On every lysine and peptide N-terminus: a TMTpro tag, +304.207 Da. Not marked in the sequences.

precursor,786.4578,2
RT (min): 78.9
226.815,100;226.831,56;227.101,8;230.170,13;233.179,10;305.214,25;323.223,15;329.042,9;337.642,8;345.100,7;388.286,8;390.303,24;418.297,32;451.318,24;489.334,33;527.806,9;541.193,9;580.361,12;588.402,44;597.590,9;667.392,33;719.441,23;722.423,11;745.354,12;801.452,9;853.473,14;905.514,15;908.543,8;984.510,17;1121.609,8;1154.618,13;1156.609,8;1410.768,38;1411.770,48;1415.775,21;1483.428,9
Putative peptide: IAVMWSEK (0.99)
PTMs: only the fixed ones | Molecular formula: C60[13C]14H120N12[15N]4O18S
Fragment matches:
226.815,100 = ?;226.831,56 = ?;227.101,8 = ?;230.170,13 = ?;233.179,10 = ?;305.214,25 = cleaved tag;323.223,15 = ?;329.042,9 = ?;337.642,8 = ?;345.100,7 = ?;388.286,8 = ?;390.303,24 = a1;418.297,32 = b1;451.318,24 = y1;489.334,33 = b2;527.806,9 = ?;541.193,9 = ?;580.361,12 = y2;588.402,44 = b3;597.590,9 = ?;667.392,33 = y3;719.441,23 = b4;722.423,11 = ?;745.354,12 = ?;801.452,9 = ?;853.473,14 = y4;905.514,15 = b5;908.543,8 = ?;984.510,17 = y5;1121.609,8 = ?;1154.618,13 = y7;1156.609,8 = ?;1410.768,38 = ?;1411.770,48 = ?;1415.775,21 = ?;1483.428,9 = ?

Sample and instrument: The digesting enzyme was trypsin. Acquisition was done on Orbitrap Fusion Lumos.